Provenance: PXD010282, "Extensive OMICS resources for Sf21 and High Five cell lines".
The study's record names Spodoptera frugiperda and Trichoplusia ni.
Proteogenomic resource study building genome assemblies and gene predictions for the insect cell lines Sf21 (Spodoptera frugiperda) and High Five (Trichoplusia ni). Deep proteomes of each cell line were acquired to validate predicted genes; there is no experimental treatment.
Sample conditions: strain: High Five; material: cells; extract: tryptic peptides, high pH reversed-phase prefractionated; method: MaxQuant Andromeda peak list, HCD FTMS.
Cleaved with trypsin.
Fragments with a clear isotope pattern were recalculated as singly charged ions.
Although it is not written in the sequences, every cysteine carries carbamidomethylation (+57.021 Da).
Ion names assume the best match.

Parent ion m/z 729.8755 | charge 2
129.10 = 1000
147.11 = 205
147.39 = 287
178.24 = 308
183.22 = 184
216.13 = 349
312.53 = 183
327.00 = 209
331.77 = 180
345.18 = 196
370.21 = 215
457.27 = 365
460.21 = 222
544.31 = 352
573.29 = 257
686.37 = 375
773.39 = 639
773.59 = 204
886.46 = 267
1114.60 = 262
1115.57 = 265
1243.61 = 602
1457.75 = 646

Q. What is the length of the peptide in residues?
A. 14 residues.

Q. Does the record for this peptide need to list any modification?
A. No, there is none to report.

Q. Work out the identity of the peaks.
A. 147.11 = y1 +K; 457.27 = y5; 544.31 = y6 +S; 773.39 = y8 +ND; 886.46 = y9 +I; 1243.61 = y12 +EDL; 216.13 = b2 +SK; 345.18 = b3 +E; 460.21 = b4 +D; 573.29 = b5 +L; 686.37 = b6 +I; 129.10 = y1-18

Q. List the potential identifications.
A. SKEDLINDSPAAAK
Match confidence: almost certain, 99%

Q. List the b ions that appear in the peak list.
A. b2, b3, b4, b5 and b6.

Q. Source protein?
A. O-acyltransferase (LOC113506955, A0A7E5WZI0, Trichoplusia ni), residues 229 to 242.